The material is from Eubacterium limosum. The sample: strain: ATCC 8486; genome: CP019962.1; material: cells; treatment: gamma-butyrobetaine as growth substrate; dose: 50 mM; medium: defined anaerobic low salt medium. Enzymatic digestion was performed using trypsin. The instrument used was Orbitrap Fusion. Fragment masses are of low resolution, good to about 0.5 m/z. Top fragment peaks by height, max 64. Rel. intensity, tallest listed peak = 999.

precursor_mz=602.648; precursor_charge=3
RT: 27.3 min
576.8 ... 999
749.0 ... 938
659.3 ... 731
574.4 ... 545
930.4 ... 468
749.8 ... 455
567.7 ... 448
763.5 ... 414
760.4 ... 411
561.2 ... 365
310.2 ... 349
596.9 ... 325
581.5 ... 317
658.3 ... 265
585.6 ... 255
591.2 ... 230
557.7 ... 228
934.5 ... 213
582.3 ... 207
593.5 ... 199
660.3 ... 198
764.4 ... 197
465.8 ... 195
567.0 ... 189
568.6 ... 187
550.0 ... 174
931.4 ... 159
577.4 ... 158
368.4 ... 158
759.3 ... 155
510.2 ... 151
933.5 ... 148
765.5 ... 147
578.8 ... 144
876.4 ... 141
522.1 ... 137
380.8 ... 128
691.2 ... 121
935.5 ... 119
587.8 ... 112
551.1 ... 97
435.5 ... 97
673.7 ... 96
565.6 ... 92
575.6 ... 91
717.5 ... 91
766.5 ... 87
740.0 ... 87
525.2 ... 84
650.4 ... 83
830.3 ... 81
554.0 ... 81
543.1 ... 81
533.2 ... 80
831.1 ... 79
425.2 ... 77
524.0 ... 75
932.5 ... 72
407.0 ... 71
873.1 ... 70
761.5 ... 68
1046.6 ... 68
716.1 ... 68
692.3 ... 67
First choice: KPM[Oxidation]YNILGITPHN[Deamidated]YK (very high, 98%)
PTMs: oxidation on M3 and deamidation on N13
Calculated mass: 1804.9182 Da
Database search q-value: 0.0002
From protein: Trimethylamine methyltransferase (B2M23_02255, A0AAC9QRJ9)
Observed mass: 1804.922 Da
Annotation:
- 310.2: y2
- 425.2: y3
- 465.8: y8 2+
- 524.0: b9 2+
- 574.4: b10 2+
- 578.8: y10 2+
- 596.9: parent-H2O 3+
- 650.4: b5
- 659.3: y5
- 660.3: y5 13C
- 717.5: y12 2+
- 740.0: b13-H2O 2+
- 749.0: b13 2+
- 760.4: y6
- 761.5: y6 13C
- 763.5: b6
- 764.4: b6 13C
- 930.4: y8
- 931.4: y8 13C
- 933.5: b8
- 1046.6: b9